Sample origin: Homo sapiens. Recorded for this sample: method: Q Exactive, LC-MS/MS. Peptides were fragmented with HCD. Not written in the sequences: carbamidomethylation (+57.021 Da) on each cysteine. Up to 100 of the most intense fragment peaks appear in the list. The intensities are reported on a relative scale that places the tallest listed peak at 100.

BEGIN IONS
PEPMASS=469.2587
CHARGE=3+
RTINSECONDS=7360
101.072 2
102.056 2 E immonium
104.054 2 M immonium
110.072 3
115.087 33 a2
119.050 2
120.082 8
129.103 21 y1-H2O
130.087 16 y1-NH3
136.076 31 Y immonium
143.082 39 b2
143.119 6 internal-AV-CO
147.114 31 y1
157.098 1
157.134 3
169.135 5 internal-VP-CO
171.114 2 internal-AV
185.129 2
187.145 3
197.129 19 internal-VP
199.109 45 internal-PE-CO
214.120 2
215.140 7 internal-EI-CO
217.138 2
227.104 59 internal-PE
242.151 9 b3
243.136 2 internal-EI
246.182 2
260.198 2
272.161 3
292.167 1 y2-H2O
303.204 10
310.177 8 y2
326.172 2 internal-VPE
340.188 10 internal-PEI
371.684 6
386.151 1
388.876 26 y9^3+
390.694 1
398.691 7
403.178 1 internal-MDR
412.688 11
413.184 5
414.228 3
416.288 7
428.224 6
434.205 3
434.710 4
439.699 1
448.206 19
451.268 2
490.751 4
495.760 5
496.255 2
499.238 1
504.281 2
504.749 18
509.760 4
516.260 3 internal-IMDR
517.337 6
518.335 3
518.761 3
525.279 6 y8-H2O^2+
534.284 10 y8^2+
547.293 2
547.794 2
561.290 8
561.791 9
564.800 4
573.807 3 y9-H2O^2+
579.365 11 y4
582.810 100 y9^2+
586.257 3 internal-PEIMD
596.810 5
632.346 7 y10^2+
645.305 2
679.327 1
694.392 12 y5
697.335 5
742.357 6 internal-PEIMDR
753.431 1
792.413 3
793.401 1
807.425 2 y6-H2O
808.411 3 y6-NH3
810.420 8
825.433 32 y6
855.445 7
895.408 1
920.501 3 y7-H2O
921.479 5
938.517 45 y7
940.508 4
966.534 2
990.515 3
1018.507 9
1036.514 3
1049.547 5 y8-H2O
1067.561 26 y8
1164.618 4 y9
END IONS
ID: AAVPEIMDRIYK, probability 0.99
Chemical formula: C63H104N16O18S | Monoisotopic mass: 1404.7435 Da | Precursor error: +7.6 ppm | Share of listed intensity explained: 72% | Bond coverage: 9 of 11 | Observed mass: 1404.754 Da